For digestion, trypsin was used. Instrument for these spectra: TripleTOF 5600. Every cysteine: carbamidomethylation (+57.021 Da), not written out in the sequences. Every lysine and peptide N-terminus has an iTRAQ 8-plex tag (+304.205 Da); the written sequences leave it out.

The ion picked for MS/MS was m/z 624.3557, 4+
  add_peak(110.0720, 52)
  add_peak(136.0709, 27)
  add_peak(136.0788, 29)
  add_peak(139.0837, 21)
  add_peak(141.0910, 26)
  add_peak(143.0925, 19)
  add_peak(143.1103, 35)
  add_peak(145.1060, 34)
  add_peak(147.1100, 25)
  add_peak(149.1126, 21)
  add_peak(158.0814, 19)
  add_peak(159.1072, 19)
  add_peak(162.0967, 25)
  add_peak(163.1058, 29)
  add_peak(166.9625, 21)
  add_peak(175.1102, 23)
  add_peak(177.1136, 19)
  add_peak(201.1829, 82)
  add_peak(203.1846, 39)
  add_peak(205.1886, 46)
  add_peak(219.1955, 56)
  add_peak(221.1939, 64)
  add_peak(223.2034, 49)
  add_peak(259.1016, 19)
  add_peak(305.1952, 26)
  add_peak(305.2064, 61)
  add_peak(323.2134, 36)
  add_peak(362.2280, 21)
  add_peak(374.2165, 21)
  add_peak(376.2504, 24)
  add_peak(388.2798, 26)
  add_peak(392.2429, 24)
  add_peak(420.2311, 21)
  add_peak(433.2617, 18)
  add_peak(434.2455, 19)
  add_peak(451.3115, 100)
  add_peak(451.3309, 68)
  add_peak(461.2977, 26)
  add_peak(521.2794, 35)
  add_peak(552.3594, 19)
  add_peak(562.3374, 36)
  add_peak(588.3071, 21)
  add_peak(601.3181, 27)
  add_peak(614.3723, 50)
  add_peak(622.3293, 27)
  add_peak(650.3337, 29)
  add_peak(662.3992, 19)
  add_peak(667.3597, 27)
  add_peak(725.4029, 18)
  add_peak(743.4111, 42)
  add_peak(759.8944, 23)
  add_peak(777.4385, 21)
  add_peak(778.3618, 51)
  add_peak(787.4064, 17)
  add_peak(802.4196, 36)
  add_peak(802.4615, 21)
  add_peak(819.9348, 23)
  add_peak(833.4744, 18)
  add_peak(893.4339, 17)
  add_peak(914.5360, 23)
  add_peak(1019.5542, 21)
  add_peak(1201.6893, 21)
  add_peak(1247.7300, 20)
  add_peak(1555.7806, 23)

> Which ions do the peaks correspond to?
451.3115 y1 +K, 614.3723 y2 +Y, 743.4111 y3 +E, 802.4615 y8++, 392.2429 b1 +S, 521.2794 b2 +E, 650.3337 b3 +E, 662.3992 b6++ +QLK, 819.9348 b9++ +EEG, 725.4029 y3-H2O, 914.5360 y10-NH3++, 622.3293 a3

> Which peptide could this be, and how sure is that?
{"SEEQLKEEGIEYK": 0.90}